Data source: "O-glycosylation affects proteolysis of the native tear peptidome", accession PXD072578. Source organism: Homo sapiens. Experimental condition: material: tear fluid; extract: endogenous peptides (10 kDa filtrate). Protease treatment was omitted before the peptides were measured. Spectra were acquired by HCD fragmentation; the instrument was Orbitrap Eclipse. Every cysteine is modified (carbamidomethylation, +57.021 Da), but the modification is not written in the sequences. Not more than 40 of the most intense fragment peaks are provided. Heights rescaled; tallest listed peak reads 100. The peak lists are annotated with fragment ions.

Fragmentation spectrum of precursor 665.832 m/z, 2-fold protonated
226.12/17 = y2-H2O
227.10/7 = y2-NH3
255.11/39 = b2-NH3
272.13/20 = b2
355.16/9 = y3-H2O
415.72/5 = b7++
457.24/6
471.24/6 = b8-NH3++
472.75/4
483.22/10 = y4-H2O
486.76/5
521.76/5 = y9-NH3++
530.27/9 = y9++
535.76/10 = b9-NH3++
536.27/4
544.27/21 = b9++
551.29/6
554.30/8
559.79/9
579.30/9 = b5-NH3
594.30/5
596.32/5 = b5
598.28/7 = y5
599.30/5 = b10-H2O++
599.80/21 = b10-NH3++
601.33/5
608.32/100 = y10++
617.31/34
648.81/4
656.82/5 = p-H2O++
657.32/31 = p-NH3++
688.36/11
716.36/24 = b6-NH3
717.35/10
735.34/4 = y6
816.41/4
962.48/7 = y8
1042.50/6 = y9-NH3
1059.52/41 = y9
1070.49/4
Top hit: DRPARHPQEQP
Certainty: 99%
Other possibilities: none
PTMs: none
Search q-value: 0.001